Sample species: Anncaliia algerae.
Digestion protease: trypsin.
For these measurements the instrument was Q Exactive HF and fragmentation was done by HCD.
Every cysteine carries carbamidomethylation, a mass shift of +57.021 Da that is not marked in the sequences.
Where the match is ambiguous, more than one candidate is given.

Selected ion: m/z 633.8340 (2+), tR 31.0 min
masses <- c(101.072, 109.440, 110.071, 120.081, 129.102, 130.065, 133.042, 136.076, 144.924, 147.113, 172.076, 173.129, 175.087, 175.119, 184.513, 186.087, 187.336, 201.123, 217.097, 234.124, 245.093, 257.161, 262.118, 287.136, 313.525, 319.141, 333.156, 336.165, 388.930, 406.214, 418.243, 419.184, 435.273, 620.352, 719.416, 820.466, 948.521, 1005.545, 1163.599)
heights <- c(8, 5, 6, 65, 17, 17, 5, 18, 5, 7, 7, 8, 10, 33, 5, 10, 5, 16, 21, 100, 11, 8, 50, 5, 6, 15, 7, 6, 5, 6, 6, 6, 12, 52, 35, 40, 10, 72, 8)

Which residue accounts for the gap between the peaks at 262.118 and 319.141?
They sit 57.023 apart, and that matches glycine (G) (residue mass 57.021).

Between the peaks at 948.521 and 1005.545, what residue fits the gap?
Taking the difference yields 57.024, in agreement with glycine (G), residue mass 57.021.

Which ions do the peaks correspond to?
y1+ +R	175.119
y3+ +FL	435.273
y5+ +GQ	620.352
y6+ +V	719.416
y7+ +T	820.466
y8+ +Q	948.521
y9+ +G	1005.545
b2+ +NF	262.118
b3+ +G	319.141
y3-NH3+	418.243
b2-NH3+	245.093
a2+	234.124
int(TV-CO)	173.129
int(GQ)	186.087
int(TV)	201.123
int(GQT)	287.136
int(FGQ)	333.156
Imm-Q	101.072
Imm-F	120.081

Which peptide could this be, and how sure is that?
NFGQTVGQFLR - 99%

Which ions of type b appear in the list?
b2 and b3.

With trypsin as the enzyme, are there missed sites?
None.

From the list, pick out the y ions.
y1, y3, y5, y6, y7, y8 and y9.